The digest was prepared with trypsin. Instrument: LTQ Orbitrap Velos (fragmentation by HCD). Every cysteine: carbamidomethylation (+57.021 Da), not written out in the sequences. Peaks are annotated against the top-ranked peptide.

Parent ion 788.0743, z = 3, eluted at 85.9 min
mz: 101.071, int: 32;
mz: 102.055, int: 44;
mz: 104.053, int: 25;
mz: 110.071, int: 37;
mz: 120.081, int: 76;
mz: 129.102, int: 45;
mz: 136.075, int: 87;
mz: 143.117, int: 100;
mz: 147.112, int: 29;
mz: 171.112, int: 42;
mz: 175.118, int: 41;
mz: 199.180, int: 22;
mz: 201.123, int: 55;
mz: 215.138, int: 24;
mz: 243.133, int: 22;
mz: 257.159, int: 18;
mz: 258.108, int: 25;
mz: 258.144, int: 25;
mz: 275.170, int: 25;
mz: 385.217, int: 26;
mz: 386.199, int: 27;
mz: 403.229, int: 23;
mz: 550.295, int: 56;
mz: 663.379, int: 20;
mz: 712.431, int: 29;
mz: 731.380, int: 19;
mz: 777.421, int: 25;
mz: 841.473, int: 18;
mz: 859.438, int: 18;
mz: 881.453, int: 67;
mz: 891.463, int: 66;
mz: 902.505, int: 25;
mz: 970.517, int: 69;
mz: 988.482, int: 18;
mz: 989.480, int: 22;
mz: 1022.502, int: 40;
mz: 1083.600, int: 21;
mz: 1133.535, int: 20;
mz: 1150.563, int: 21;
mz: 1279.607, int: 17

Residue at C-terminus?
The residue is lysine (K).

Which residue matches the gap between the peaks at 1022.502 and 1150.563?
It works out to 128.061, which fits glutamine (Q) (residue mass 128.059).

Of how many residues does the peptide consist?
Its length is 20 residues.

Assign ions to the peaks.
101.071 (Imm-Q); 102.055 (Imm-E); 104.053 (Imm-M); 120.081 (Imm-F); 129.102 (y1-H2O); 147.112 (y1); 201.123 (b2); 215.138 (int(EI-CO)); 243.133 (int(EI)); 257.159 (y2-H2O); 258.108 (int(EQ)); 258.144 (y2-NH3); 275.170 (y2); 385.217 (y3-H2O); 386.199 (y3-NH3); 403.229 (y3); 550.295 (y4); 663.379 (y5); 712.431 (b7); 777.421 (y6); 841.473 (b8); 891.463 (y7); 970.517 (b9); 1022.502 (y8); 1083.600 (b10); 1133.535 (y9-NH3); 1150.563 (y9); 1279.607 (y10)

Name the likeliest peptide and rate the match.
1. LSNGKLVEEIEQMNNLFQQK: confident, 99%

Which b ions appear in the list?
b2, b7, b8, b9 and b10.

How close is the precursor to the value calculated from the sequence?
m/z calculated: 788.0739. Resulting error: +0.5 ppm.

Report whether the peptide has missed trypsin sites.
Total missed: 1 (after K5).

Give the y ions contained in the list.
y1, y2, y3, y4, y5, y6, y7, y8, y9 and y10.